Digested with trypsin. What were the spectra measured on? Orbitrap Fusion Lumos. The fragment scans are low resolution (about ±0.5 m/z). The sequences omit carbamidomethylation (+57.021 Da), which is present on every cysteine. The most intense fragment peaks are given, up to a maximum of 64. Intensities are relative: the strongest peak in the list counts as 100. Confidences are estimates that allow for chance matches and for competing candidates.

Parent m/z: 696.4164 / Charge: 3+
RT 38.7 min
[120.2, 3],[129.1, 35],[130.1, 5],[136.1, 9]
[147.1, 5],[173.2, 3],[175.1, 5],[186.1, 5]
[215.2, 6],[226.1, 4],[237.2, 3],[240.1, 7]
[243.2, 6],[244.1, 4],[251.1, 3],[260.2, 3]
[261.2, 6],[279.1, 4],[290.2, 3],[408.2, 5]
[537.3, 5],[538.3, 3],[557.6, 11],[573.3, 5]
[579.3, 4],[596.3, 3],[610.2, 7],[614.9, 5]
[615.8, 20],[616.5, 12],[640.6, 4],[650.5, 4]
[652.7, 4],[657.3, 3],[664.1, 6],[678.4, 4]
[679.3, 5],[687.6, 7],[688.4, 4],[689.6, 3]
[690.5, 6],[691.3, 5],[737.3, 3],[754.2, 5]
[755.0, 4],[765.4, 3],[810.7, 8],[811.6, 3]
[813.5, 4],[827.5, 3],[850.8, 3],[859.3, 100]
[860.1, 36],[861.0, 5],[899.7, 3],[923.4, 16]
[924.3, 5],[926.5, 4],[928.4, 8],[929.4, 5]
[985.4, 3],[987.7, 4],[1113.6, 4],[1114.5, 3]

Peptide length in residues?
Its length is 18 residues.

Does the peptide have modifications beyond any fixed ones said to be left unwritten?
No, none to report.

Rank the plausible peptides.
LEKPLQVRPQAPLELTVR (99%)

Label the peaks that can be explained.
175.1  y1
215.2  a2
243.2  b2
615.8  y16^3
640.6  y11^2
754.2  y13^2
827.5  y7
859.3  y15^2
923.4  y16^2
987.7  y17^2

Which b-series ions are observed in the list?
b2.

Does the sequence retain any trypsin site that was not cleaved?
The peptide contains none.

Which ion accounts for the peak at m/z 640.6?
The ion observed at m/z 640.6 is y11^2. It represents the last 11 residues (RPQAPLELTVR), charge 2+.